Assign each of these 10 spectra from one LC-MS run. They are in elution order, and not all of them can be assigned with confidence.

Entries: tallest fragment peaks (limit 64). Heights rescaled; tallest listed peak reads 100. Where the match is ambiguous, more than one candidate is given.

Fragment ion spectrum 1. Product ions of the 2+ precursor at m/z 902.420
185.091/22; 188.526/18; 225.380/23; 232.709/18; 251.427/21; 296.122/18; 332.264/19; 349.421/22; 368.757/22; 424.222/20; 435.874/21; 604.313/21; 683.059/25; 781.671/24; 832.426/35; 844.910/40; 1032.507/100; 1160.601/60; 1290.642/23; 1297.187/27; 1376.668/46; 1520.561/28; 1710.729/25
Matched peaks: 604.313 y4; 832.426 y6; 1032.507 y8; 1160.601 y9; 1376.668 y11; 844.910 y14++; 296.122 b3-H2O; 185.091 a2
Proposed sequence: DPTNSEKEAVEH(ox)IYR 0.35

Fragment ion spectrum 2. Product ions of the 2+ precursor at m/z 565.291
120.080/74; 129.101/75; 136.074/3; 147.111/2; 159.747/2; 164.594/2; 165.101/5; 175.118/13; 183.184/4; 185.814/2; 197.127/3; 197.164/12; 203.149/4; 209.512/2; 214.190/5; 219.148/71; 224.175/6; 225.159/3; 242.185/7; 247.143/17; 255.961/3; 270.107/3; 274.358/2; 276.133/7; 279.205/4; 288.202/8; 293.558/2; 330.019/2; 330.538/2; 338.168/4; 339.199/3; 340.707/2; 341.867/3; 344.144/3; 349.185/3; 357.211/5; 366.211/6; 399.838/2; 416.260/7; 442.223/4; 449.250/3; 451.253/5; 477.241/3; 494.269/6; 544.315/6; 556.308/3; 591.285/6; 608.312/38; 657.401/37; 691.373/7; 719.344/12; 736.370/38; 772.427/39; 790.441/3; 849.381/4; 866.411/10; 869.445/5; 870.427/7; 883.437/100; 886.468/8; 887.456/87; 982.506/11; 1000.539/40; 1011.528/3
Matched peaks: 203.149 y1; 366.211 y2; 494.269 y3; 608.312 y4; 736.370 y5; 883.437 y6; 442.223 y6++; 982.506 y7; 247.143 b2; 349.185 y2-NH3; 477.241 y3-NH3; 591.285 y4-NH3; 719.344 y5-NH3; 866.411 y6-NH3; 219.148 a2; 276.133 int(FQ); 120.080 Imm-F; 136.074 Imm-Y
Proposed sequence: FVFQNQYR(me2) 0.70

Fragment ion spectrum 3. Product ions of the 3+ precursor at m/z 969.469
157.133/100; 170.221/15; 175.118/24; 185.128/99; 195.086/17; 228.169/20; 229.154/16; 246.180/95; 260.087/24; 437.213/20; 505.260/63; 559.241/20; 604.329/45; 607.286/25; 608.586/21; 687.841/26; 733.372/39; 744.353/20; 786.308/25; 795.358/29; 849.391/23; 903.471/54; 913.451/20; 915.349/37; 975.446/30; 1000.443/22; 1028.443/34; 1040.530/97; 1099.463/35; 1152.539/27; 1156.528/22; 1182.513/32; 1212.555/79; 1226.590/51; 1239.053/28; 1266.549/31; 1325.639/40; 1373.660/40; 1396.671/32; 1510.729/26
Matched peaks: 246.180 y2; 505.260 y5; 604.329 y6; 733.372 y7; 903.471 y9; 1040.530 y10; 1226.590 y12; 1373.660 y13; 1510.729 y14; 185.128 b2; 1212.555 b11; 1325.639 b12; 1396.671 b13; 228.169 y2-H2O; 229.154 y2-NH3; 157.133 a2; 195.086 int(HG); 260.087 int(SGD); 437.213 int(HGIE)
Proposed sequence: ALLSSSH(ox)HYAEIAHFADHGIEVSGDVK 0.20; or ALLSSSHH(ox)YAEIAHFADHGIEVSGDVK 0.20

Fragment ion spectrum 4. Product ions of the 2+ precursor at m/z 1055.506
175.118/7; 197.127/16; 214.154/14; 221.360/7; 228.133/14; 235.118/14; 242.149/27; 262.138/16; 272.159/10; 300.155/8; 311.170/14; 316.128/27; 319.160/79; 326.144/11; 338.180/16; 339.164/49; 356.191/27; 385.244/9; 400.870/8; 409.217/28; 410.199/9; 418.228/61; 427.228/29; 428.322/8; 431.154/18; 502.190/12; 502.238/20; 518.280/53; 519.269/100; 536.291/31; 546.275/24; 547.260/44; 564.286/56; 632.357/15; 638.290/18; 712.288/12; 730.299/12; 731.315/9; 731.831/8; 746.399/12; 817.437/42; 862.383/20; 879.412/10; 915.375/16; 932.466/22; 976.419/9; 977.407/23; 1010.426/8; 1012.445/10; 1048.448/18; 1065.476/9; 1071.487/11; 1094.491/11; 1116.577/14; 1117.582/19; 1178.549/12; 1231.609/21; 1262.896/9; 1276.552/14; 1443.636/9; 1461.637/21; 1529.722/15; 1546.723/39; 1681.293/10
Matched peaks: 262.138 y2; 319.160 y3; 418.228 y4; 519.269 y5; 632.357 y6; 746.399 y7; 817.437 y8; 932.466 y9; 1116.577 y11; 1231.609 y12; 1546.723 y14; 242.149 b2; 356.191 b3; 427.228 b4; 564.286 b5; 879.412 b7; 1065.476 b9; 1178.549 b10; 338.180 b3-H2O; 339.164 b3-NH3; 409.217 b4-H2O; 410.199 b4-NH3; 546.275 b5-H2O; 547.260 b5-NH3; 862.383 b7-NH3; 976.419 b8-H2O; 977.407 b8-NH3; 1048.448 b9-NH3; 1276.552 b11-NH3; 638.290 b11-H2O++; 1461.637 b13-NH3; 731.315 b13-NH3++; 214.154 a2; 536.291 a5; 228.133 int(LN); 235.118 int(HP); 300.155 int(DAL); 316.128 int(PW(diox)); 431.154 int(PW(diox)D); 502.190 int(PW(diox)DA); 730.299 int(PW(diox)DALD); 1117.582 y11 iso1
Proposed sequence: QLNAHPW(diox)DALDANLTVGDK 0.90

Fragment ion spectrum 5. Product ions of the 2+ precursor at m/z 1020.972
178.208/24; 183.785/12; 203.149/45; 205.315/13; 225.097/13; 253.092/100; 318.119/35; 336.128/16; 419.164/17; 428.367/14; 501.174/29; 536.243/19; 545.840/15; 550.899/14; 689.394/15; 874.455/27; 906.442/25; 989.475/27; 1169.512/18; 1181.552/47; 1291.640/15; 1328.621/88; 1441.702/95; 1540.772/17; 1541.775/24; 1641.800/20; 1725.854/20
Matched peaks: 203.149 y1; 874.455 y7; 1181.552 y9; 1328.621 y10; 1441.702 y11; 1540.772 y12; 253.092 b2; 501.174 b4; 336.128 b3-CH4SO; 536.243 b5-CH4SO; 225.097 a2; 1541.775 y12 iso1
Proposed sequence: HDM(ox)TVIFC(cam)FGEELKDR(me2) 0.85

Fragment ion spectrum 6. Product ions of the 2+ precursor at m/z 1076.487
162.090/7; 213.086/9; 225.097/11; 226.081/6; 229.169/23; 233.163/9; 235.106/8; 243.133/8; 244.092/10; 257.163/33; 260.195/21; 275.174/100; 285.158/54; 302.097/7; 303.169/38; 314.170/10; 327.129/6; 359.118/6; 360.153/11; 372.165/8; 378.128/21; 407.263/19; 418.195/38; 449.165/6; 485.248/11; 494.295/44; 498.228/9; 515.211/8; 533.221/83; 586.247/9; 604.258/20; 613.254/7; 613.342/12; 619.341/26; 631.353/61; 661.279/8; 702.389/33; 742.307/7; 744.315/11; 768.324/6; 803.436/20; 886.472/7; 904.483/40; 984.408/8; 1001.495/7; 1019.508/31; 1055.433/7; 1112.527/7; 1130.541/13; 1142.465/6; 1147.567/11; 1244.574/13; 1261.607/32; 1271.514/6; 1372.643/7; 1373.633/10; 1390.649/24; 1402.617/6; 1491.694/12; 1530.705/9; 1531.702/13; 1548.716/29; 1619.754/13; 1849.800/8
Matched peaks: 260.195 y2; 407.263 y3; 494.295 y4; 631.353 y5; 702.389 y6; 803.436 y7; 904.483 y8; 1019.508 y9; 1147.567 y10; 1261.607 y11; 1390.649 y12; 1491.694 y13; 1548.716 y14; 1619.754 y15; 1849.800 y17; 303.169 b2; 418.195 b3; 533.221 b4; 604.258 b5; 661.279 b6; 613.342 y5-H2O; 886.472 y8-H2O; 1001.495 y9-H2O; 1130.541 y10-NH3; 1244.574 y11-NH3; 1372.643 y12-H2O; 1373.633 y12-NH3; 1530.705 y14-H2O; 1531.702 y14-NH3; 285.158 b2-H2O; 515.211 b4-H2O; 586.247 b5-H2O; 744.315 b7-H2O; 275.174 a2; 225.097 int(HS); 226.081 int(EN-H2O); 235.106 int(SF); 244.092 int(EN); 302.097 int(DDA); 359.118 int(DDAG); 372.165 int(HSF); 378.128 int(FDD); 449.165 int(FDDA); 485.248 int(HSFL)
Proposed sequence: (ac)-IFDDAGTENQDTTAHSFLK 0.90

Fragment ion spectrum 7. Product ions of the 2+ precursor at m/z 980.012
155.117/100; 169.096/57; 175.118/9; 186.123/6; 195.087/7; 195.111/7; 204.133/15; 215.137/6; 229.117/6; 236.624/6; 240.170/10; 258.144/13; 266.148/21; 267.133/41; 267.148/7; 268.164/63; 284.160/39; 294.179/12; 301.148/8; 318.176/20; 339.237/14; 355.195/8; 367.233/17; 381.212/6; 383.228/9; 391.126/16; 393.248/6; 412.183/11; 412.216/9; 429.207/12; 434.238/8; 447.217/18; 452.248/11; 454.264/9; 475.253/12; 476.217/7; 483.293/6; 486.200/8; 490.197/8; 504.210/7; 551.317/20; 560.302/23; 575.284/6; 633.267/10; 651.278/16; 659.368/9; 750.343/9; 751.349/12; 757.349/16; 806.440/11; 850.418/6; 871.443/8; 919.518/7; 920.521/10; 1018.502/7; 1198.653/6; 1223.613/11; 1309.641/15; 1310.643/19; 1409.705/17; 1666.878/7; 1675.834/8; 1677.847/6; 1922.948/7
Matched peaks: 204.133 y2; 318.176 y3; 447.217 y4; 560.302 y5; 659.368 y6; 806.440 y7; 919.518 y8; 1309.641 y12; 284.160 b2; 381.212 b3; 452.248 b4; 551.317 b5; 186.123 y2-H2O; 301.148 y3-NH3; 429.207 y4-H2O; 266.148 b2-H2O; 267.133 b2-NH3; 434.238 b4-H2O; 268.164 int(PAV); 367.233 int(PAVV); 391.126 int(SGMD); 454.264 int(PAVVS); 475.253 int(DLFV); 1310.643 y12 iso1
Proposed sequence: (+26)-EKPAVVSGMDLFVIENGK 0.90

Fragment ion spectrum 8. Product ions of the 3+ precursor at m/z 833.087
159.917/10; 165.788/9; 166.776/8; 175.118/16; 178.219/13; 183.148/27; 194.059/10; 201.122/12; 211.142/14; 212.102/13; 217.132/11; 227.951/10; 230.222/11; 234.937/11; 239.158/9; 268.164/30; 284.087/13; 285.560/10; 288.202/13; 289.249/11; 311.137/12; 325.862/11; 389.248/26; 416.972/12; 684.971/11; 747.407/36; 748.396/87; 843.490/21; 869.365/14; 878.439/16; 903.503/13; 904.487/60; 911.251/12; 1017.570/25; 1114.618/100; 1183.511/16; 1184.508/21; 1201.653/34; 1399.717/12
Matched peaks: 175.118 y1; 288.202 y2; 389.248 y3; 748.396 y6; 904.487 y8; 1017.570 y9; 1114.618 y10; 1201.653 y11; 869.365 b7; 183.148 int(PL-CO); 201.122 int(LS); 211.142 int(PL); 268.164 int(PLG); 311.137 int(FY)
Proposed sequence: AKEDDFYLSNISPLGVPFN(deam)TLR 0.85

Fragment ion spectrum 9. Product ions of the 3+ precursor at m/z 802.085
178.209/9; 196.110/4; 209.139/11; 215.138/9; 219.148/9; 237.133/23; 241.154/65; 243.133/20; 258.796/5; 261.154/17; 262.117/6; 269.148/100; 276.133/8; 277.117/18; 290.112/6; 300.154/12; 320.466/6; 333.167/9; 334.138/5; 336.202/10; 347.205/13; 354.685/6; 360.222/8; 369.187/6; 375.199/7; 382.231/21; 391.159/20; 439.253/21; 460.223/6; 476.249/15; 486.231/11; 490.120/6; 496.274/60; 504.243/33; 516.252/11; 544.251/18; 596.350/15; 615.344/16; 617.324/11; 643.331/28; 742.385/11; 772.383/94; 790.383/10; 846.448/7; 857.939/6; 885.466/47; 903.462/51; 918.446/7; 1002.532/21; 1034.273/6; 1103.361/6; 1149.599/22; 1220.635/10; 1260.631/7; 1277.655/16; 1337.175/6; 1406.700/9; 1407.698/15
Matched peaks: 261.154 y2; 360.222 y3; 596.350 y5; 846.448 y7; 903.462 y8; 1002.532 y9; 1149.599 y10; 1220.635 y11; 1277.655 y12; 1406.700 y13; 269.148 b2; 382.231 b3; 439.253 b4; 496.274 b5; 772.383 b7; 885.466 b8; 742.385 y6-NH3; 1260.631 y12-NH3; 241.154 a2; 209.139 int(VH-CO); 215.138 int(EI-CO); 237.133 int(VH); 243.133 int(EI); 262.117 int(GGF); 276.133 int(GAF); 277.117 int(FE); 300.154 int(EIG); 334.138 int(GFE); 336.202 int(VHV); 375.199 int(IGGF); 391.159 int(GGFE); 1407.698 y13 iso1
Proposed sequence: (+26)-IEIGGFEILEGAFVGSYVHVNK 0.90

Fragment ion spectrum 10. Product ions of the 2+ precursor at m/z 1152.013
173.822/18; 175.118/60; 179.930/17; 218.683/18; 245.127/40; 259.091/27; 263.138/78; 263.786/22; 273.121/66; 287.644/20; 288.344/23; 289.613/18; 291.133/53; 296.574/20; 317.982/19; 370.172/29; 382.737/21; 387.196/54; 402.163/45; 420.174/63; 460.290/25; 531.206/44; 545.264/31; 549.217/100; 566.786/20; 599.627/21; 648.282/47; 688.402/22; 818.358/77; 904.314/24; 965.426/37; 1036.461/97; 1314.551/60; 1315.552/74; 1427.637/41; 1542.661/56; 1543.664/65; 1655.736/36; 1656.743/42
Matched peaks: 175.118 y1; 387.196 y3; 545.264 y5; 818.358 y8; 965.426 y9; 1036.461 y10; 1314.551 y12; 1427.637 y13; 1542.661 y14; 1655.736 y15; 291.133 b2; 420.174 b3; 549.217 b4; 648.282 b5; 370.172 y3-NH3; 273.121 b2-H2O; 402.163 b3-H2O; 531.206 b4-H2O; 263.138 a2; 259.091 int(EE); 1315.552 y12 iso1; 1543.664 y14 iso1; 1656.743 y15 iso1
Proposed sequence: (ac)-TFEEVLDIYDAFGSESAPDR 0.85

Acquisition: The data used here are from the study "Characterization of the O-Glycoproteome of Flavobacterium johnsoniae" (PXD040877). The sample is from Flavobacterium johnsoniae UW101. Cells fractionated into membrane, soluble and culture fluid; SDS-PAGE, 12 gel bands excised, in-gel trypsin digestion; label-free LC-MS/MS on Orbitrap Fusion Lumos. Recorded for this sample: strain: UW101; material: soluble fraction; extract: SDS-PAGE gel bands, trypsin digest. Protease for the digest: trypsin. Which instrument? Orbitrap Fusion Lumos.